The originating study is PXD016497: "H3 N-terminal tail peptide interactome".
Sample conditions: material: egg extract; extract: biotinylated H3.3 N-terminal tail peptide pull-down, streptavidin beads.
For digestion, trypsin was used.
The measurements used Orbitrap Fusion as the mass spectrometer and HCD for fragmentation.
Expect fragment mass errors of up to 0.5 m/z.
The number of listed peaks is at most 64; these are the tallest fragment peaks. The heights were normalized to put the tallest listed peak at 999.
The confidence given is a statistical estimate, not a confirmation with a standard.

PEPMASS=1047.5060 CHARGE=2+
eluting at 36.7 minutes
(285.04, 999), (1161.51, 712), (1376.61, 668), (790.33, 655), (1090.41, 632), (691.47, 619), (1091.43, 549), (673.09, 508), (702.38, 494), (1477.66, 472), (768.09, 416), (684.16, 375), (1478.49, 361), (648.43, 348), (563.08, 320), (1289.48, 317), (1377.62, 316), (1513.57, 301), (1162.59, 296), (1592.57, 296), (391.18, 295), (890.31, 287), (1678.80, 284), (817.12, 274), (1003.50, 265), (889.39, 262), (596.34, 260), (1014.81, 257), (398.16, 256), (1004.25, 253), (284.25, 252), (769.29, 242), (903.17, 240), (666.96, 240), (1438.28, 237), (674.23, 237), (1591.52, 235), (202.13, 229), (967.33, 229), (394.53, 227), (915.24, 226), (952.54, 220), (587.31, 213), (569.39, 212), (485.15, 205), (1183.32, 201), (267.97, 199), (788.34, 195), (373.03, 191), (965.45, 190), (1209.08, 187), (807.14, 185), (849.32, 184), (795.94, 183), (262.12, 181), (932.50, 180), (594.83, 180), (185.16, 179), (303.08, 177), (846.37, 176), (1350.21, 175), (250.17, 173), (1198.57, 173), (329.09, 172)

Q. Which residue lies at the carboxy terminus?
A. Residue: arginine (R).

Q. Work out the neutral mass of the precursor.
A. The m/z less the proton mass (1.00728), all multiplied by 2, is 2092.997 Da.

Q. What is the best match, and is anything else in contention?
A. NSTISNTSQASNVVQTAESR - very high

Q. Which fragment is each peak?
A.
262.12: y2
391.18: y3
563.08: y5
691.47: y6
790.33: y7
889.39: y8
1003.50: y9
1090.41: y10
1161.51: y11
1289.48: y12
1376.61: y13
1477.66: y14
1678.80: y16
202.13: b2
303.08: b3
373.03: y3-H2O
285.04: b3-H2O
398.16: b4-H2O
485.15: b5-H2O
788.34: b8-NH3
915.24: b9-H2O
1513.57: b15-H2O
1162.59: y11 M+1
1377.62: y13 M+1
1478.49: y14 M+1

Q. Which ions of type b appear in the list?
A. b2 and b3.

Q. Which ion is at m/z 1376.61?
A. The ion observed at m/z 1376.61 is y13. It represents the last 13 residues (SQASNVVQTAESR), charge 1+.